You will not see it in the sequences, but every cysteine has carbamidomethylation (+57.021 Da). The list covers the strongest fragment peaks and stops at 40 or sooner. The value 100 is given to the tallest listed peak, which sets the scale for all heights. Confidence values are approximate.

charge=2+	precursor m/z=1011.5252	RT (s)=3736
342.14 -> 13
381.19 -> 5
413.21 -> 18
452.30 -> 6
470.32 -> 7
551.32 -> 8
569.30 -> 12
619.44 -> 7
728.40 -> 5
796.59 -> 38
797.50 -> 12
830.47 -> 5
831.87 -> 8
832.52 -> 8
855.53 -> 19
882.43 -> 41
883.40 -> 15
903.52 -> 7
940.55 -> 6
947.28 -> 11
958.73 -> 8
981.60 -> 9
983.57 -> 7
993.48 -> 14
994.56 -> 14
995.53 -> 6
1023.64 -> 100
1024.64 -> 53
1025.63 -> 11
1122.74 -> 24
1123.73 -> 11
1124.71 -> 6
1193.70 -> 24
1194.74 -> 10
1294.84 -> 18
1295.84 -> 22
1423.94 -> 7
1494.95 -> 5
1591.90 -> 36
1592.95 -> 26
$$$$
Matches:
1. [+42.0106]-SETAPAETAVPAPVEKSPAK - 0.99
PTMs: acetylation on the N-terminus
Molecular formula: C88H144N22O32
Calculated monoisotopic mass: 2021.0317 Da
Precursor error: +2.0 ppm
Share of listed intensity explained: 72%
Cleavages seen: 10 of 19
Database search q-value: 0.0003
Source protein: H1.5 linker histone, cluster member (H1-5, A0A8C0P557)
Protein's organism: Canis lupus
Order taken from the database: E2-T3, P11-A12, P13-K20
Peaks accounted for: 342.14 is b3-H2O | 413.21 is b4-H2O | 728.40 is b7 | 796.59 is y16++ | 831.87 is y17++ | 855.53 is y8 | 882.43 is b9-H2O or y18++ | 947.28 is y19++ | 981.60 is b10-H2O | 1023.64 is y10 | 1024.64 is y10 isotope | 1122.74 is y11 | 1123.73 is y11 isotope | 1193.70 is y12 | 1194.74 is y12 isotope | 1294.84 is y13 | 1423.94 is y14 | 1494.95 is y15 | 1591.90 is y16 | 1592.95 is y16 isotope

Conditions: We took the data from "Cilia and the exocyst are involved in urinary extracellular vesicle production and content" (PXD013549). Taxonomy: Canis lupus familiaris. Sample conditions: strain: MDCK; material: extracellular vesicles from conditioned medium; medium: MEM with 5% exosome-depleted FBS; extract: ultracentrifugation pellet, tryptic digest. The sample was digested using trypsin. These spectra were measured on LTQ Orbitrap Elite. Expect fragment mass errors of up to 0.5 m/z.